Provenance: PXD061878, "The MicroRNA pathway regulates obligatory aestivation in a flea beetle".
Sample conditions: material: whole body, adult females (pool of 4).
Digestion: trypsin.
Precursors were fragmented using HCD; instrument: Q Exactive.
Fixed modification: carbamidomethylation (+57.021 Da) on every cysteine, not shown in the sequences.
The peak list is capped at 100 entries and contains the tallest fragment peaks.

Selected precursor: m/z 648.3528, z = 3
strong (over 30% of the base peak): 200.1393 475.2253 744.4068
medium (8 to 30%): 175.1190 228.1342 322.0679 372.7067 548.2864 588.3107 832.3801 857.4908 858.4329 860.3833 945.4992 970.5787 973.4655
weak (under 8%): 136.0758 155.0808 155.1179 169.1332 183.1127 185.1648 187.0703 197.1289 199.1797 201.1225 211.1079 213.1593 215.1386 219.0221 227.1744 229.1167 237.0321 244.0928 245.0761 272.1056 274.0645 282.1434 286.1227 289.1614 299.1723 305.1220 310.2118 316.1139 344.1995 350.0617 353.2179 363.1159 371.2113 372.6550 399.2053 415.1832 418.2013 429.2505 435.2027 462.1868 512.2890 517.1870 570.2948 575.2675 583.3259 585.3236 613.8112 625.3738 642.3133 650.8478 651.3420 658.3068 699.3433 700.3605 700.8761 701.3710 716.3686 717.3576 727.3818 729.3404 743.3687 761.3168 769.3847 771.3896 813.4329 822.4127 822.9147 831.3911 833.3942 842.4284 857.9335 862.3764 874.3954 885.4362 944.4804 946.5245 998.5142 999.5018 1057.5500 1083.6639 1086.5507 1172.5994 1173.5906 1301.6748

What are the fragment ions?
| m/z | ion |
|---|---|
| 744.4068 | y6 |
| 372.7067 | y6++ |
| 857.4908 | y7 |
| 860.3833 | b8 |
| 973.4655 | b9 |
| 548.2864 | y4 |
| 970.5787 | y8 |
| 175.1190 | y1 |
| 197.1289 | int(PV) |
| 169.1332 | int(PV-CO) |
| 399.2053 | int(PGML) |
| 185.1648 | a2 |
| 729.3404 | b7 |
| 512.2890 | int(PGMLI) |
| 575.2675 | b5 |
| 213.1593 | b2 |
| 435.2027 | y3 |
| 310.2118 | int(LPV) |
| 286.1227 | int(PGM) |
| 1086.5507 | b10 |
| 199.1797 | int(LI-CO) |
| 429.2505 | y7++ |
| 625.3738 | int(PGMLIL) |
| 727.3818 | y6-NH3 |
| 227.1744 | int(LI) |
| 363.1159 | int(MCA) |
| 462.1868 | int(VMCA) |
| 1083.6639 | y9 |
| 155.0808 | int(PG) |
| 344.1995 | b3 |
| 570.2948 | int(PVIME) |

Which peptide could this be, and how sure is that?
IVMCAPGMLILPVIMER
Conf.: 99%

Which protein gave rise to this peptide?
Sidoreflexin (PSYICH_LOCUS7714, A0A9P0CYQ5), residues 231 to 247.

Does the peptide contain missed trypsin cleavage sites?
There are none.